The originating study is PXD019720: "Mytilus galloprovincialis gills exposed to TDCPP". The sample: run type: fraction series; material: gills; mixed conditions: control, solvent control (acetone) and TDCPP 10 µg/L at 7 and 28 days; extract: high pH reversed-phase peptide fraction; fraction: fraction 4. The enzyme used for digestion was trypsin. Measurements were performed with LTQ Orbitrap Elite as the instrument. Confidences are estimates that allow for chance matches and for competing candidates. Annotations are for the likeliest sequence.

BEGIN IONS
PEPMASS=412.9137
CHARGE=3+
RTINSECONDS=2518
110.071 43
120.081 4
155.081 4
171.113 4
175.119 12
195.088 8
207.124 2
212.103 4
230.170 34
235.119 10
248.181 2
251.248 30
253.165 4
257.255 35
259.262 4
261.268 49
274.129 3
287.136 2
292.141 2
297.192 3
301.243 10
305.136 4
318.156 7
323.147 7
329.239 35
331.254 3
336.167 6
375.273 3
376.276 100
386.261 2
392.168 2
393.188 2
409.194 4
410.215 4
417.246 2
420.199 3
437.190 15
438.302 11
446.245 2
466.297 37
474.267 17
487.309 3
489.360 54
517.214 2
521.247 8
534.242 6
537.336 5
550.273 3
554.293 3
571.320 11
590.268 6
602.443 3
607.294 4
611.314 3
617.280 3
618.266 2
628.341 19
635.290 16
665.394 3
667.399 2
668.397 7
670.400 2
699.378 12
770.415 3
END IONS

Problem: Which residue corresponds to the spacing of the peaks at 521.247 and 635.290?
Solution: They sit 114.043 apart, and that matches asparagine (N) (residue mass 114.043).

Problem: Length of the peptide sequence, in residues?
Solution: Number of residues: 9.

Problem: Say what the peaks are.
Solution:
y1 376.276
y2 489.360
y3 602.443
b3 336.167
b4 393.188
b5 521.247
b6 635.290
b3-H2O 318.156
b6-H2O 617.280
b6-NH3 618.266
a2 171.113
a6 607.294
internal-PHG 292.141
internal-HGQ 323.147
internal-PHGQ 420.199
internal-HGQN 437.190
internal-PHGQN 534.242
imm H 110.071
cleaved tag 230.170

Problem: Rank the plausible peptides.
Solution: TPHGQNLLK[+229.1629], 99%

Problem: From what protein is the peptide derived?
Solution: EF-hand domain-containing protein (MGAL_10B074860, A0A8B6GHU1), residues 445 to 453 (shared; other genes: 1).

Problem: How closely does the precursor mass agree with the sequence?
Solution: +0.3 ppm, based on a calculated m/z of 412.9136.

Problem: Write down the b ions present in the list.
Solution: b3, b4, b5 and b6.